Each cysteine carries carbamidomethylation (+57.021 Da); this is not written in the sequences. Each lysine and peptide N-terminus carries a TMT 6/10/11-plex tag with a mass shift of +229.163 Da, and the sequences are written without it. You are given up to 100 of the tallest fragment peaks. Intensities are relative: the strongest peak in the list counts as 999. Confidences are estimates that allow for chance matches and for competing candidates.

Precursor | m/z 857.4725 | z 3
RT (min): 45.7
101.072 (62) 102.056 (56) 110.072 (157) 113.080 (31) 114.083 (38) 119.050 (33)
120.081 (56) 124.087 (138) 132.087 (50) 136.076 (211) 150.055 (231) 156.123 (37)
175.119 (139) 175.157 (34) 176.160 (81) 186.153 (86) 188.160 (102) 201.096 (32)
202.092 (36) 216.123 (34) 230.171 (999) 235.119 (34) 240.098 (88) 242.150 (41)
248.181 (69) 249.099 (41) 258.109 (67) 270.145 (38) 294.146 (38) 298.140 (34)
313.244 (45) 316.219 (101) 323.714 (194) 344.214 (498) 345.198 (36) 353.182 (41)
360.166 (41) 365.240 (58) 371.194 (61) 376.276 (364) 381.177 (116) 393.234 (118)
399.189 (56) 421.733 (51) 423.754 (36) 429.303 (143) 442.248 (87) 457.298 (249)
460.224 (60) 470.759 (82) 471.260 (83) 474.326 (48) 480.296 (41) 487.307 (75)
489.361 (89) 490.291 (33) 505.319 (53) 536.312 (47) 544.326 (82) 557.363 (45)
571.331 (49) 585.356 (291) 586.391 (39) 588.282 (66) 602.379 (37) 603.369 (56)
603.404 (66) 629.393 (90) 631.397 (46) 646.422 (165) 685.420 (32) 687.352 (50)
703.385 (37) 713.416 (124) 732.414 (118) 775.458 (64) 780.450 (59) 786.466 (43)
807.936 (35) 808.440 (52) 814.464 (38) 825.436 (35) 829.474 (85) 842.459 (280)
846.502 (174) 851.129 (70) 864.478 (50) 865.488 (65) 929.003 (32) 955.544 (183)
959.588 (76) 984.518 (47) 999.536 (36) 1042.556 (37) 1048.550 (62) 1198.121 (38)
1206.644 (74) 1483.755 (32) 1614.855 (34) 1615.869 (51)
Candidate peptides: unidentified
Measured neutral mass: 2569.396 Da

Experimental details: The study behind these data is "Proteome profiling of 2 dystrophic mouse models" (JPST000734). Sample: Mus musculus. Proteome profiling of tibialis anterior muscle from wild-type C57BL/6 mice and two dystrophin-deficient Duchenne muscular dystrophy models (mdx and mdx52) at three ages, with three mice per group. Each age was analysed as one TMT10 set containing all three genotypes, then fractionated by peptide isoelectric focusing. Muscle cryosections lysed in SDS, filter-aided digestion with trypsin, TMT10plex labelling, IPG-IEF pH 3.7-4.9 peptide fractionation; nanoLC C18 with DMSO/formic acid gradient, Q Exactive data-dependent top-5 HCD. The sample: strain: C57BL/6 background; material: tibialis anterior muscle; health: mixed: healthy and Duchenne muscular dystrophy models; time: 16 weeks of age; multiplexed genotypes: wild type, mdx, mdx52 (3 mice each); fraction: IEF fraction 71. Enzyme used for proteolysis: trypsin. MS/MS on Q Exactive, fragmentation by HCD.